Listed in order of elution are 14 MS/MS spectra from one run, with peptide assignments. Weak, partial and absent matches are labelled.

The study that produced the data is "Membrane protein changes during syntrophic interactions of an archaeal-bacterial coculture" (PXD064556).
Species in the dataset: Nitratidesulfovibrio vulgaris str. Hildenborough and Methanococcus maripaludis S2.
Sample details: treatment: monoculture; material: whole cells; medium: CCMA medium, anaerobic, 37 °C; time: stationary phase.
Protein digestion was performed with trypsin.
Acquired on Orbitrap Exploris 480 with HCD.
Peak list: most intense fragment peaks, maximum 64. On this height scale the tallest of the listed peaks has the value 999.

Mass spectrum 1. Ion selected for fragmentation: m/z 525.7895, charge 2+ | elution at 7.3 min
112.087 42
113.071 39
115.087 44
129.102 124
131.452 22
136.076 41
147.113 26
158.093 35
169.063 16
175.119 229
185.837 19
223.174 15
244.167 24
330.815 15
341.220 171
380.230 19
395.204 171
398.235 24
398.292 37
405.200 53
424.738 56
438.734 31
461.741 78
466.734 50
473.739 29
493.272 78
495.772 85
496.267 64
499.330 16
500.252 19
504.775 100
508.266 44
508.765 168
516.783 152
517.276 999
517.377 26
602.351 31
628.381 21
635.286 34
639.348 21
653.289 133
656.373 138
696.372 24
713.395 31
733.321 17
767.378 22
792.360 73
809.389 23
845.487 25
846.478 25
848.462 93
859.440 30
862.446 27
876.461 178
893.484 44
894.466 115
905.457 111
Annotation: 175.119: y1, 395.204: y3, 653.289: y5, 809.389: y6, 405.200: y6(2+), 461.741: y7(2+), 398.292: b3, 656.373: b5, 713.395: b6, 876.461: b7, 438.734: b7(2+), 158.093: y1-NH3, 635.286: y5-H2O, 792.360: y6-NH3, 905.457: y7-NH3, 639.348: b5-NH3, 696.372: b6-NH3, 859.440: b7-NH3, 628.381: a5, 848.462: a7, 516.783: precursor-H2O(2+), 517.276: precursor-NH3(2+), 112.087: immonium R-NH3, 136.076: immonium Y
Ranked matches:
1. KLREEGYR - 0.99

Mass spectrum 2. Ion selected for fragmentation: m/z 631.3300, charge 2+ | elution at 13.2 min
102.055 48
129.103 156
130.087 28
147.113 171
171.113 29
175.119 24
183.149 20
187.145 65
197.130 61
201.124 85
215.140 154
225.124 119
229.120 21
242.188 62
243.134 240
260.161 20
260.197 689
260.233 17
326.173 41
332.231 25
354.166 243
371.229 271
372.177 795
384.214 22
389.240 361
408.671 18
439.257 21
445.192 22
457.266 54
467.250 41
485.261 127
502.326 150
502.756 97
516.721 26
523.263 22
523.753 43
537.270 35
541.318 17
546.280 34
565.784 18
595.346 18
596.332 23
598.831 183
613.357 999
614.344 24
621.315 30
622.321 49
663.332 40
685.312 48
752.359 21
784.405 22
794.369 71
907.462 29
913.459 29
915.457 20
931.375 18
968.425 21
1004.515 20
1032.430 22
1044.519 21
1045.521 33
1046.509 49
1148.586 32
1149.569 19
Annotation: 147.113: y1, 332.231: y3, 663.332: y6, 794.369: y7, 907.462: y8, 1004.515: y9, 502.756: y9(2+), 546.280: y10(2+), 171.113: b2, 129.103: y1-H2O, 130.087: y1-NH3, 537.270: y10-H2O(2+), 565.784: y11-H2O(2+), 622.321: precursor-H2O(2+), 102.055: immonium E
Ranked matches:
1. IGSPIMSEDGKK - 0.45
2. IGSPLMSEDGKK - 0.45
Leucine and isoleucine cannot be told apart here.

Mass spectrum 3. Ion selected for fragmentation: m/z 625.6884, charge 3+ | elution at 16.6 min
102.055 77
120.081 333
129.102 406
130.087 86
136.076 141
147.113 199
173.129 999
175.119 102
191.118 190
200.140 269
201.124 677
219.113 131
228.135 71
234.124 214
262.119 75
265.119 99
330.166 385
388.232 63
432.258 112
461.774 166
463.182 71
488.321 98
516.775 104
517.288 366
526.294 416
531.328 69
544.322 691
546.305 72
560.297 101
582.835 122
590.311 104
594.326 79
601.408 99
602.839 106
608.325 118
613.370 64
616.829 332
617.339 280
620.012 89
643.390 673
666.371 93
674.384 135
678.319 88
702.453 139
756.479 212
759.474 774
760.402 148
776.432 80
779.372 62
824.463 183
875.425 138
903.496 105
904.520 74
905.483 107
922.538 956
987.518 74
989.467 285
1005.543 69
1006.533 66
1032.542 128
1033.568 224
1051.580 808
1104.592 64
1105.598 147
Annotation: 175.119: y1, 388.232: y3, 544.322: y5, 643.390: y6, 756.479: y7, 1033.568: y9, 517.288: y9(2+), 760.402: y13(2+), 824.463: y14(2+), 228.135: b2, 560.297: b9(2+), 616.829: b10(2+), 666.371: b11(2+), 608.325: b10-NH3(2+), 200.140: a2, 620.012: precursor-NH3(3+), 136.076: immonium Y
Ranked matches:
1. NLKDKKDNYLVGVVNR - 0.99

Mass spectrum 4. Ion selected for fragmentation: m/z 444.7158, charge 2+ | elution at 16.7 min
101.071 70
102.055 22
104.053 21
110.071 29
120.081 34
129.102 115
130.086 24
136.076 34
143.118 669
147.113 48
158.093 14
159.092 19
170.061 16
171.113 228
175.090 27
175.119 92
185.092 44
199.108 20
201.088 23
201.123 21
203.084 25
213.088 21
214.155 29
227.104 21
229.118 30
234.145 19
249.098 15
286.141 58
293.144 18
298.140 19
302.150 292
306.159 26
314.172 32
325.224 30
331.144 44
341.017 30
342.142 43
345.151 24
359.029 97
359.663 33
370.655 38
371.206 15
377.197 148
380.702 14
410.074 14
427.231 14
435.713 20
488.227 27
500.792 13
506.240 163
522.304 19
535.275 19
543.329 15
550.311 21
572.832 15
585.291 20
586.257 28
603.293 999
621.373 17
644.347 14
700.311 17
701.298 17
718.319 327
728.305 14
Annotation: 175.119: y1, 306.159: y2, 377.197: y3, 506.240: y4, 603.293: y5, 302.150: y5(2+), 718.319: y6, 359.663: y6(2+), 171.113: b2, 286.141: b3, 158.093: y1-NH3, 488.227: y4-H2O, 293.144: y5-H2O(2+), 700.311: y6-H2O, 701.298: y6-NH3, 143.118: a2, 435.713: precursor-H2O(2+), 175.090: AM-CO internal, 185.092: DP-CO internal, 199.108: PE-CO internal, 201.088: EA internal, 201.123: ID-CO internal, 203.084: AM internal, 213.088: DP internal, 227.104: PE internal, 229.118: ID internal, 298.140: PEA internal, 102.055: immonium E, 104.053: immonium M
Ranked matches:
1. GIDPEAMR - 0.99

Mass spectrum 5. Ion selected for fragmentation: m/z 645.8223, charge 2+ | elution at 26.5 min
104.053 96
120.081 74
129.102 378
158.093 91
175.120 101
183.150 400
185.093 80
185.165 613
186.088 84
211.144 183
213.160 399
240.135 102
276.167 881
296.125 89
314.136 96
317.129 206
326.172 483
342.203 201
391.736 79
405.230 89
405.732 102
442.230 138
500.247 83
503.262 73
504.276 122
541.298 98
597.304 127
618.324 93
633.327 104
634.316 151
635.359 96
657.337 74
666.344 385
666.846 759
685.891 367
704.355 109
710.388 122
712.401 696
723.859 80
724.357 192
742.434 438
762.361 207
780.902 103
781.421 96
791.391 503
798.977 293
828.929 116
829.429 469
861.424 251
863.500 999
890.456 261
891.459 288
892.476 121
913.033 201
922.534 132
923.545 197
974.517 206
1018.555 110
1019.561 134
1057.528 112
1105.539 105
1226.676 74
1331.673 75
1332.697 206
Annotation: 175.120: y1, 503.262: y4, 762.361: y6, 861.424: y7, 974.517: y8, 1105.539: y9, 186.088: b2, 317.129: b3, 657.337: b6, 158.093: a2, 104.053: immonium M
Ranked matches:
1. NAMLVQMAEQR - 0.90
Probable second peptide in the scan: VLNKADAPLPLDPSEKVSAEIDTR, 4+, precursor 645.35. Ions: 213.160: b2, 276.167: y2, 504.276: y4, 633.327: y5, 704.355: y6, 712.401: b7, 791.391: y7, 890.456: y8, 922.534: b9, 1018.555: y9

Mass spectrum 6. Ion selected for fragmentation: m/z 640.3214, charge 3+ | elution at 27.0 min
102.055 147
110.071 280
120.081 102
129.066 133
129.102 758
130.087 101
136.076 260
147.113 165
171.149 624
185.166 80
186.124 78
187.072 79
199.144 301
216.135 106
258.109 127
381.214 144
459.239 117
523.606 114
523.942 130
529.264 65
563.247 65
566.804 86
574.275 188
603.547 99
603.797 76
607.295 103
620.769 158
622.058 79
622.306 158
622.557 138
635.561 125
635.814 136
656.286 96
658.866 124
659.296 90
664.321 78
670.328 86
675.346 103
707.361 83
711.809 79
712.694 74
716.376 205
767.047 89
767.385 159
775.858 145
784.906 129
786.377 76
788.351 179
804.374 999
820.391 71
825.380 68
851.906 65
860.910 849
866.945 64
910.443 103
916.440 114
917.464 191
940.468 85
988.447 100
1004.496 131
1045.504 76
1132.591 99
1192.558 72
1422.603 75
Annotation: 147.113: y1, 381.214: y3, 788.351: y6, 916.440: y7, 1192.558: y9, 1422.603: y11, 711.809: y11(2+), 775.858: y12(2+), 804.374: y13(2+), 860.910: y14(2+), 574.275: y14(3+), 910.443: y15(2+), 607.295: y15(3+), 199.144: b2, 129.102: y1-H2O, 130.087: y1-NH3, 851.906: y14-H2O(2+), 171.149: a2, 186.124: GK internal, 102.055: immonium E, 120.081: immonium F, 136.076: immonium Y
Ranked matches:
1. VVIGKDDFEKEYDSFK - 0.99
Probable second peptide in the scan: AGEYKEFYHDAISKIEERENK, 4+, precursor 639.82. Ions: 129.066: b2, 258.109: b3, 675.346: y5, 825.380: b7, 988.447: b8

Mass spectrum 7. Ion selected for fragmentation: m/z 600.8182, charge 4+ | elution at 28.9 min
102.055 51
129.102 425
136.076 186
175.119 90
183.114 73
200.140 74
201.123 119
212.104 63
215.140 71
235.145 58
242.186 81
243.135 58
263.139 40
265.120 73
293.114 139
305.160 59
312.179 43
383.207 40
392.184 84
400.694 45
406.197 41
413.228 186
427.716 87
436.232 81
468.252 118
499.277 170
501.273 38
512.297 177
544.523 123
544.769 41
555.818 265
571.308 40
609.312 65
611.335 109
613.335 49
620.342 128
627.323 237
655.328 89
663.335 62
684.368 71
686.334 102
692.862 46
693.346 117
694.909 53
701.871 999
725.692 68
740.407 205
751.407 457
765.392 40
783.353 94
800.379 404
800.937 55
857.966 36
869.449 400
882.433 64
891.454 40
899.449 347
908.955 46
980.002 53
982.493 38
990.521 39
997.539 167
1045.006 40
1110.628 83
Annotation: 175.119: y1, 312.179: y2, 413.228: y3, 512.297: y4, 627.323: y5, 740.407: y6, 869.449: y7, 997.539: y8, 499.277: y8(2+), 1110.628: y9, 555.818: y9(2+), 620.342: y10(2+), 701.871: y11(2+), 468.252: y11(3+), 751.407: y12(2+), 501.273: y12(3+), 800.937: y13(2+), 857.966: y14(2+), 980.002: y16(2+), 200.140: b2, 571.308: b5, 686.334: b6, 800.379: b7, 400.694: b7(2+), 899.449: b8, 609.312: y5-H2O, 305.160: y5-H2O(2+), 611.335: y10-H2O(2+), 692.862: y11-H2O(2+), 183.114: b2-NH3, 783.353: b7-NH3, 392.184: b7-NH3(2+), 693.346: b12-H2O(2+), 201.123: VT internal, 215.140: LE-CO internal, 235.145: VY-CO internal, 242.186: KL internal, 243.135: LE internal, 263.139: VY internal, 265.120: YE-CO internal, 293.114: YE internal, 406.197: YEL internal, 102.055: immonium E, 136.076: immonium Y
Ranked matches:
1. AKLEEDNVVYELKEIDVTHR - 0.98

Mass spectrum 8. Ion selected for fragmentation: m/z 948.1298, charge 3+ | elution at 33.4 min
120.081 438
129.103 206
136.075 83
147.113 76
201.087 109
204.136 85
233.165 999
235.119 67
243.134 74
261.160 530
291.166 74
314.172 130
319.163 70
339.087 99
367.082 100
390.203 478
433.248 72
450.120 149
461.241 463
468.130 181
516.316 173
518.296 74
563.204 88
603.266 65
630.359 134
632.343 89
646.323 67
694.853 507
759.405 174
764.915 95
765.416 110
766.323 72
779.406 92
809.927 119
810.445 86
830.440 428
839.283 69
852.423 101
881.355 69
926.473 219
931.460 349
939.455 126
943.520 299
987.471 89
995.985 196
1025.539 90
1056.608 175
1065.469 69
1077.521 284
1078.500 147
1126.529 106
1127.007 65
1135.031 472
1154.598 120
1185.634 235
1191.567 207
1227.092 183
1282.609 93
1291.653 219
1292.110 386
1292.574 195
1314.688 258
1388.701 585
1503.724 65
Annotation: 147.113: y1, 204.136: y2, 319.163: y3, 518.296: y5, 632.343: y6, 779.406: y7, 926.473: y8, 1025.539: y9, 1154.598: y10, 1291.653: y11, 646.323: y11(2+), 1388.701: y12, 694.853: y12(2+), 1503.724: y13, 931.460: y17(2+), 995.985: y18(2+), 1077.521: y19(2+), 1135.031: y20(2+), 1191.567: y21(2+), 261.160: b2, 390.203: b3, 461.241: b4, 852.423: b7, 1227.092: b21(2+), 129.103: y1-H2O, 987.471: y18-NH3(2+), 1126.529: y20-NH3(2+), 1282.609: y23-H2O(2+), 233.165: a2, 433.248: a4, 201.087: EA internal, 235.119: PH internal, 243.134: IE internal, 314.172: IEA internal, 120.081: immonium F, 136.075: immonium Y
Ranked matches:
1. FIEAIDYEGTSLDPHEVFFNKADGK - 0.99

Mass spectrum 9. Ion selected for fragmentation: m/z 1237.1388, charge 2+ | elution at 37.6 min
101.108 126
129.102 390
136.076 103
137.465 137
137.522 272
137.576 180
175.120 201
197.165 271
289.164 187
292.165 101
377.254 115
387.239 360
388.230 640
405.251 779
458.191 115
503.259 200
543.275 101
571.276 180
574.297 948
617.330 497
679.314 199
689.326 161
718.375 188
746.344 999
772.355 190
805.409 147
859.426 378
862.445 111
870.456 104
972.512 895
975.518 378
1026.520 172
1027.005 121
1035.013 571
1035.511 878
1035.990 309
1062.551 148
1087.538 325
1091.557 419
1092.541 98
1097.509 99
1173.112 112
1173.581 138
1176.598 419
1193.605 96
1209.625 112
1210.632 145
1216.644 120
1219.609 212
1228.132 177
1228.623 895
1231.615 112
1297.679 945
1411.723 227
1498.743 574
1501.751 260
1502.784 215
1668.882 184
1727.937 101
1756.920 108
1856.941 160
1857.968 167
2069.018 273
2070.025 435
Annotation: 175.120: y1, 289.164: y2, 388.230: y3, 503.259: y4, 574.297: y5, 689.326: y6, 746.344: y7, 859.426: y8, 972.512: y9, 1087.538: y10, 1297.679: y12, 1411.723: y13, 1498.743: y14, 1668.882: y16, 1856.941: y18, 2069.018: y20, 1035.013: y20(2+), 1091.557: y21(2+), 292.165: b2, 405.251: b3, 617.330: b5, 718.375: b6, 805.409: b7, 862.445: b8, 975.518: b9, 1062.551: b10, 1176.598: b11, 1501.751: b14, 1727.937: b16, 387.239: b3-H2O, 101.108: a1, 377.254: a3, 1228.132: precursor-H2O(2+), 1228.623: precursor-NH3(2+), 458.191: PDTSG internal, 571.276: PDTSGI internal, 136.076: immonium Y, 1035.511: y20(2+) iso1, 2070.025: y20 iso1
Ranked matches:
1. KYLPDTSGISNPLDLIGDADVNR - 0.99

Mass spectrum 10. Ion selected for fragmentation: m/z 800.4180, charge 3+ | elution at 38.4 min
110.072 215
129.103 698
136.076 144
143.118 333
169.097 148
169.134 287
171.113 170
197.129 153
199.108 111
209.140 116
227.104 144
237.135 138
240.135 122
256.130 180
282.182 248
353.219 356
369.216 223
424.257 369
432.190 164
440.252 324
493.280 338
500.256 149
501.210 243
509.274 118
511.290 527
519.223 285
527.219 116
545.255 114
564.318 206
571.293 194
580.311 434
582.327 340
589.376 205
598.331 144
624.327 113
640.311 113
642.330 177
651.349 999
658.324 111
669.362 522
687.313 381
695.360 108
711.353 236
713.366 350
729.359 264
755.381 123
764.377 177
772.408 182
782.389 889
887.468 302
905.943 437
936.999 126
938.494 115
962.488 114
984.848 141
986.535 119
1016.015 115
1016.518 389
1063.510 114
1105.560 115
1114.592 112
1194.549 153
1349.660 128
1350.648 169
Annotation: 1063.510: y9, 1194.549: y10, 905.943: y15(2+), 962.488: y16(2+), 589.376: b5, 129.103: y1-H2O, 782.389: b13-NH3(2+), 136.076: immonium Y
Ranked matches:
1. KAIYIPYVEKMDENILNSMK - 0.60
2. another sequence or form - 0.40

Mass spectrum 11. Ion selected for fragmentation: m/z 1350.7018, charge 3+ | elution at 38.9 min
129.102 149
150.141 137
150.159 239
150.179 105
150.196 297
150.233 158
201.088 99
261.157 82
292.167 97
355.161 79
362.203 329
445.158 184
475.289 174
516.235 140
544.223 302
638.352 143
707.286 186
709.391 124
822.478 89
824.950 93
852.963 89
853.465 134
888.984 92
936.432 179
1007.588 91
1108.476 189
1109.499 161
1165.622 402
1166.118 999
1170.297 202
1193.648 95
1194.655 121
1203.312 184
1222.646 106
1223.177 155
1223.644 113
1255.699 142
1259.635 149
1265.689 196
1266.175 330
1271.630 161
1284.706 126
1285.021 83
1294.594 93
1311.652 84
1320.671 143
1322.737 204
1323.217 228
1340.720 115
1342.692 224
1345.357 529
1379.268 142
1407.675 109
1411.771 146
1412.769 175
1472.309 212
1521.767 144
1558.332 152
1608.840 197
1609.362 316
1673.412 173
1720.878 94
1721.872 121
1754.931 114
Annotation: 261.157: y3, 362.203: y4, 475.289: y5, 638.352: y6, 709.391: y7, 822.478: y8, 1007.588: y10, 1193.648: y12, 1340.720: y13, 1411.771: y14, 852.963: y17(2+), 1165.622: y23(2+), 1265.689: y25(2+), 201.088: b2, 445.158: b4, 544.223: b5, 707.286: b6, 936.432: b8, 1108.476: b10, 1294.594: b12, 1407.675: b13, 1720.878: b16, 129.102: y1-H2O, 1311.652: b25-NH3(2+), 516.235: a5, 355.161: PEQ internal, 853.465: y17(2+) iso1, 1166.118: y23(2+) iso1, 1194.655: y12 iso1, 1412.769: y14 iso1, 1721.872: b16 iso1
Ranked matches:
1. AEEDVYKTGDSVLISIPEQSIAGHVAFGEGKLAYITGGK - 0.99

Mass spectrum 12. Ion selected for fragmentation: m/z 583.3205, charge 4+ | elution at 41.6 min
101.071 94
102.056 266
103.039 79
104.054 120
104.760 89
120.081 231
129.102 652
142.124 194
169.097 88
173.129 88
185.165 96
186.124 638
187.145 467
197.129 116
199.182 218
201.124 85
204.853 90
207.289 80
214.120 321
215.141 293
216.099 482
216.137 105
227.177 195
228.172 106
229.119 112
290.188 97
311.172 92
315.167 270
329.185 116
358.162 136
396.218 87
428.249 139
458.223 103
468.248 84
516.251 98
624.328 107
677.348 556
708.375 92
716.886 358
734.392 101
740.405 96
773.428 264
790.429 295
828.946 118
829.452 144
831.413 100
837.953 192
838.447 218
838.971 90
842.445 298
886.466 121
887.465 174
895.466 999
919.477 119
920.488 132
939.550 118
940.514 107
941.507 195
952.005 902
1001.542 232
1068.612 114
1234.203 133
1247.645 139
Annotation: 677.348: y6, 790.429: y7, 919.477: y8, 1247.645: y11, 624.328: y11(2+), 716.886: y13(2+), 773.428: y14(2+), 837.953: y15(2+), 895.466: y16(2+), 952.005: y17(2+), 1001.542: y18(2+), 215.141: b2, 329.185: b3, 428.249: b4, 920.488: b17(2+), 129.102: y1-H2O, 708.375: y13-NH3(2+), 828.946: y15-H2O(2+), 886.466: y16-H2O(2+), 197.129: b2-H2O, 311.172: b3-H2O, 187.145: a2, 173.129: SI-CO internal, 186.124: GK internal, 201.124: SI internal, 214.120: NV internal, 216.099: TN internal, 229.119: ID internal, 315.167: TNV internal, 358.162: IDE internal, 458.223: SIQE internal, 101.071: immonium Q, 102.056: immonium E, 829.452: y15-H2O(2+) iso1, 838.447: y15(2+) iso1
Ranked matches:
1. ITNVIDELGKSIQELGEESKK - 0.99

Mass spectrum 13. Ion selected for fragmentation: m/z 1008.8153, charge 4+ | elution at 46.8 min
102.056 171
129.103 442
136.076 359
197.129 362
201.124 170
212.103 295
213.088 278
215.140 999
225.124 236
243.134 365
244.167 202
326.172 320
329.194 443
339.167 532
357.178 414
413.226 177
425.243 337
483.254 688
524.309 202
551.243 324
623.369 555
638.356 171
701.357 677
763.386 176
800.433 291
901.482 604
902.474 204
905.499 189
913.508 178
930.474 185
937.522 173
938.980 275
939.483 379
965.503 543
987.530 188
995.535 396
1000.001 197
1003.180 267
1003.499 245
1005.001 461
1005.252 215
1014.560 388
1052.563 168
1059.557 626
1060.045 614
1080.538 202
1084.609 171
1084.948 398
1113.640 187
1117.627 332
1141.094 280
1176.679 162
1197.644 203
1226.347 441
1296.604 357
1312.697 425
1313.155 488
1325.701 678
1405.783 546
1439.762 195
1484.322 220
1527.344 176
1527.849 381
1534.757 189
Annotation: 329.194: y3, 701.357: y7, 800.433: y8, 901.482: y9, 1014.560: y10, 1113.640: y11, 1325.701: y13, 1439.762: y14, 905.499: y17(2+), 1405.783: y26(2+), 937.522: y26(3+), 1527.344: y29(2+), 1084.609: y31(3+), 1117.627: y32(3+), 243.134: b2, 357.178: b3, 225.124: b2-H2O, 339.167: b3-H2O, 551.243: b5-H2O, 763.386: b7-H2O, 102.056: a1, 215.140: a2, 326.172: PDI internal, 425.243: PDIV internal, 524.309: PDIVV internal, 1084.948: y31(3+) iso1, 1527.849: y29(2+) iso1
Ranked matches:
1. EINPDIVVVSGVPHALLIENLKEINPDVITVGISDGPR - 0.90
Probable second peptide in the scan: NALHNEEQELIVRSATAIQYLDDISEDPNMPIHTR, 4+, precursor 1009.00. Ions: 413.226: y3, 623.369: y5, 965.503: y8, 1296.604: y11

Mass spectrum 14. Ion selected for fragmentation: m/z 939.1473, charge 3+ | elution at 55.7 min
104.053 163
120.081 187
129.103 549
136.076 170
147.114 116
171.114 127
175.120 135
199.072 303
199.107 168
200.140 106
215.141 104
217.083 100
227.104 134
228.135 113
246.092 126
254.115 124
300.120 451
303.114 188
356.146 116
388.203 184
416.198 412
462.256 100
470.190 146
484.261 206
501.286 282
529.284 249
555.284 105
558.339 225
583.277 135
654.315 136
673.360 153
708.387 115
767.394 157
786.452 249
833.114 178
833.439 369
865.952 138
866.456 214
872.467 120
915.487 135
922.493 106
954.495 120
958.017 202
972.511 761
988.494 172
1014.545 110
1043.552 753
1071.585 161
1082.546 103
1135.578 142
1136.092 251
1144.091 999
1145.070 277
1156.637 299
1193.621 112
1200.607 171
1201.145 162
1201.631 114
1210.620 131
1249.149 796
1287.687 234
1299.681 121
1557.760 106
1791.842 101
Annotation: 147.114: y1, 462.256: y4, 833.439: y7, 1193.621: y10, 1557.760: y13, 988.494: y17(2+), 1144.091: y20(2+), 171.114: b2, 416.198: b4, 529.284: b5, 129.103: y1-H2O, 915.487: y8-NH3, 1135.578: y20-NH3(2+), 1249.149: y22-NH3(2+), 388.203: a4, 501.286: a5, 303.114: GMN internal, 104.053: immonium M, 120.081: immonium F, 136.076: immonium Y
Ranked matches:
1. IGMNIPTILASFSNYFNVNKESVEK - 0.90
Probable second peptide in the scan: DTTPEENIALWEKMLAGELDNVAVR, 3+, precursor 938.80. Ions: 175.120: y1, 217.083: b2, 558.339: y5, 786.452: y7, 972.511: y9, 1043.552: y10, 1156.637: y11